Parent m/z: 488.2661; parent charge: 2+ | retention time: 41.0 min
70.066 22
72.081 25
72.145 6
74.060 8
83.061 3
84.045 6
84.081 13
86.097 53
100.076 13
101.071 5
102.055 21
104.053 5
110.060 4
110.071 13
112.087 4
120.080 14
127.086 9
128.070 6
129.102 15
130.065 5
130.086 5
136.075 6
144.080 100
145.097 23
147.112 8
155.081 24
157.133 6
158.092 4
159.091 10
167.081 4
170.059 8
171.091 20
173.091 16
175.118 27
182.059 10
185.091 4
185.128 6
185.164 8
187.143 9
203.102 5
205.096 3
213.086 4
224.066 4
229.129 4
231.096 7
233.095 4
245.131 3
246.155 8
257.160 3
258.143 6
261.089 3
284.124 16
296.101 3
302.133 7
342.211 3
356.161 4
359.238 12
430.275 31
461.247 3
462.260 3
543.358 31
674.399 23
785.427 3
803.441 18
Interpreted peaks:
| m/z | ion |
|---|---|
| 175.118 | y1 |
| 246.155 | y2 |
| 359.238 | y3 |
| 430.275 | y4 |
| 543.358 | y5 |
| 674.399 | y6 |
| 803.441 | y7 |
| 173.091 | b2 |
| 302.133 | b3 |
| 158.092 | y1-NH3 |
| 229.129 | y2-NH3 |
| 342.211 | y3-NH3 |
| 785.427 | y7-H2O |
| 155.081 | b2-H2O |
| 284.124 | b3-H2O |
| 145.097 | a2 |
| 157.133 | int(LA-CO) |
| 185.128 | int(LA) |
| 203.102 | int(TE-CO) |
| 213.086 | int(TE-H2O) |
| 231.096 | int(TE) |
| 233.095 | int(EM-CO) |
| 245.131 | int(ML) |
| 261.089 | int(EM) |
| 74.060 | T immonium |
| 84.045 | E-H2O immonium |
| 86.097 | L/I immonium |
| 102.055 | E immonium |
| 104.053 | M immonium |
| 112.087 | R-NH3 immonium |
ID: ATEMLALAR (0.99)
Mods: none; Molecular formula: C41H74N12O13S; Calculated mass: 974.5219 Da; Error: -4.4 ppm; Bond coverage: 7 of 8; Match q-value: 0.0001; Taxon: Nitrospira moscoviensis; Observed mass: 974.518 Da

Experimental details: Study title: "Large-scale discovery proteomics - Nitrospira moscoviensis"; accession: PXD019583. The sample was obtained from Nitrospira moscoviensis. Sample details: run type: fraction series; strain: M-1; genome: NZ_CP011801.1; material: cells; medium: NOB mineral salts medium with nitrite; setting: membrane bioreactor, steady state; extract: soluble protein fraction, high pH reversed-phase fractionated; fraction: high pH fraction 4. Digestion of the proteins employed trypsin. Spectra from Q Exactive.